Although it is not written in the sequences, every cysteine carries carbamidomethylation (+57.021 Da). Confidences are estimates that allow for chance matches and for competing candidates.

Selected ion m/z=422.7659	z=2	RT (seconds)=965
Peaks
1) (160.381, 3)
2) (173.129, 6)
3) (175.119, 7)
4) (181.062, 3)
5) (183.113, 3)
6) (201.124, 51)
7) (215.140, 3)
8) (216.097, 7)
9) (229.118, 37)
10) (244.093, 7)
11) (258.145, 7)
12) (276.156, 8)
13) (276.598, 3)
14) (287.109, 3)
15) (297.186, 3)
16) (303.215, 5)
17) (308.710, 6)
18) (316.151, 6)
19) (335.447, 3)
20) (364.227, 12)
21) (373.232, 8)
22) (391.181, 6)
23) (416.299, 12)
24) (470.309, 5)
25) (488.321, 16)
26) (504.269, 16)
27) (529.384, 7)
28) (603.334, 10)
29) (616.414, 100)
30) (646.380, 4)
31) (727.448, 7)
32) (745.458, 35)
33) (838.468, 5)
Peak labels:
m/z 303.215: y2+
m/z 416.299: y3+
m/z 529.384: y4+
m/z 616.414: y5+
m/z 308.710: y5++
m/z 745.458: y6+
m/z 373.232: y6++
m/z 229.118: b2+
m/z 316.151: b3+
m/z 727.448: y6-H2O+
m/z 364.227: y6-H2O++
m/z 201.124: a2+
m/z 470.309: int. SIIR
ID: VESIIRK [99%]
PTMs: none; Molecular formula: C37H69N11O11; Calculated mass: 843.5178 Da; Share of listed intensity explained: 70%; Bond coverage: 5 of 6; Protein's organism: Aquifex aeolicus; Observed mass: 843.517 Da; Stretches of unproven order: R6-K7

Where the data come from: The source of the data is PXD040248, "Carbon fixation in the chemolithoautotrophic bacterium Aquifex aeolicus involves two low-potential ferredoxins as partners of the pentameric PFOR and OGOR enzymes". organism=Aquifex aeolicus. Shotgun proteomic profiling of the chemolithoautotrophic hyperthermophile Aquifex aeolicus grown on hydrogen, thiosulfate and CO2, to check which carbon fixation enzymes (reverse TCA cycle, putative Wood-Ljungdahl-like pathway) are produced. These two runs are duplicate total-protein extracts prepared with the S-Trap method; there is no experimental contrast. Sample details: strain: VF5; material: cells; medium: SME mineral medium with H2/CO2 and thiosulfate; time: late exponential phase; extract: soluble fraction. Enzyme used for proteolysis: trypsin. Fragmentation by HCD; spectra measured on Q Exactive.